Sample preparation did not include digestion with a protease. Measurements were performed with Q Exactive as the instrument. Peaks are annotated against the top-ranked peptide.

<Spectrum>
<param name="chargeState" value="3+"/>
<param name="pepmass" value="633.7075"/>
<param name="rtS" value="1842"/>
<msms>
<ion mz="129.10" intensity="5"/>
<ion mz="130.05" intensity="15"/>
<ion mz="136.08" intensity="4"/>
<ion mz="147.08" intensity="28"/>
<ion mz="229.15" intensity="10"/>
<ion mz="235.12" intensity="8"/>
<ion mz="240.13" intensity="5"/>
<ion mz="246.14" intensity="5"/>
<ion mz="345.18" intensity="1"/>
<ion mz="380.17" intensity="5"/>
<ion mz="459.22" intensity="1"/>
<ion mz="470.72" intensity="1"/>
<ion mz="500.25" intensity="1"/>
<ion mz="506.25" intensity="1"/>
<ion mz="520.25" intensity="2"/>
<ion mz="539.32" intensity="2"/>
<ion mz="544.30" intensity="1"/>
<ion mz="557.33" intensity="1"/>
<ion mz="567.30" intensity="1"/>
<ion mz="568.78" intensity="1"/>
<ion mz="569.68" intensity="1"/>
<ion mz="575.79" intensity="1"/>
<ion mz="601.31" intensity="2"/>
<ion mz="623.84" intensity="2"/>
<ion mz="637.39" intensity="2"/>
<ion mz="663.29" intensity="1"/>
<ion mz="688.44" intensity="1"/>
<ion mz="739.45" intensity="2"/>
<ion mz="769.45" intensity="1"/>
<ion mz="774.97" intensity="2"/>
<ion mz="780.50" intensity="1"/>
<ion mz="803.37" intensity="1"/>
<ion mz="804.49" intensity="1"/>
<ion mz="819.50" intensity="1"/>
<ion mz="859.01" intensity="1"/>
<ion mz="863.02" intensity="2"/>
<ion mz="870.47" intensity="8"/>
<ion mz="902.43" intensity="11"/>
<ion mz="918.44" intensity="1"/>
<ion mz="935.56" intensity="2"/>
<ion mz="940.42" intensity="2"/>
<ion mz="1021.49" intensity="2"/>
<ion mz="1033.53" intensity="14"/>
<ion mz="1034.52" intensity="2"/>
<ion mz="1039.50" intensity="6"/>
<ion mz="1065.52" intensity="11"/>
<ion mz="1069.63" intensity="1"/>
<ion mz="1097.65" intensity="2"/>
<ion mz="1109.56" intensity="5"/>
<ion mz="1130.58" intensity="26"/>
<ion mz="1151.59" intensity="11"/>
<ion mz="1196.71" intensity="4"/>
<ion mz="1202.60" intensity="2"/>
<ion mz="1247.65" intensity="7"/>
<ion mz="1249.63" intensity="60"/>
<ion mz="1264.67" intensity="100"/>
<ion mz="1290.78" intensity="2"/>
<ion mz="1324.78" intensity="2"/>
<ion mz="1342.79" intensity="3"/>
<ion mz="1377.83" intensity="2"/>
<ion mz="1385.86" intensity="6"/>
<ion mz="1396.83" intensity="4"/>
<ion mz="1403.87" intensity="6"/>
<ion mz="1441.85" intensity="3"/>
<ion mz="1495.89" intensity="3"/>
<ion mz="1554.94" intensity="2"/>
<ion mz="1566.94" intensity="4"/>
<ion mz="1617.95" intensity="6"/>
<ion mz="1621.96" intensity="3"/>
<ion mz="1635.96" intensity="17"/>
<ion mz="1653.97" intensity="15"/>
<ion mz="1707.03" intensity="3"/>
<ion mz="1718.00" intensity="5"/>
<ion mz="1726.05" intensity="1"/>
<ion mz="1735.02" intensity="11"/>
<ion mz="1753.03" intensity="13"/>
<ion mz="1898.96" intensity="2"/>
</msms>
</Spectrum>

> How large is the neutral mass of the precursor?
The value is 1898.101 Da, the product of (m/z − 1.00728) and 3.

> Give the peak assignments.
147.08 = y1+, 246.14 = y2+, 1342.79 = y11+, 1441.85 = y12+, 1554.94 = y13+, 345.18 = b3+, 557.33 = b5+, 935.56 = b8+, 1290.78 = b11+, 1403.87 = b12+, 1566.94 = b13+, 1653.97 = b14+, 1753.03 = b15+, 130.05 = y1-NH3+, 1324.78 = y11-H2O+, 769.45 = y13-NH3++, 240.13 = b2-H2O+, 539.32 = b5-H2O+, 780.50 = b7-H2O+, 1385.86 = b12-H2O+, 774.97 = b13-H2O++, 1635.96 = b14-H2O+, 1735.02 = b15-H2O+, 136.08 = imm(Y)

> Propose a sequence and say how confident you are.
EKSLVKLHKQVIYSVQ (confidence 99%)

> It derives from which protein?
G-protein coupled receptor-associated protein LMBRD2 (LMBRD2, Q68DH5), residues 303 to 318.

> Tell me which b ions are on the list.
b3, b5, b8, b11, b12, b13, b14 and b15.

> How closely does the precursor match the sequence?
Error +0.9 ppm vs. calculated m/z 633.7069.

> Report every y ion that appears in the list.
y1, y2, y11, y12 and y13.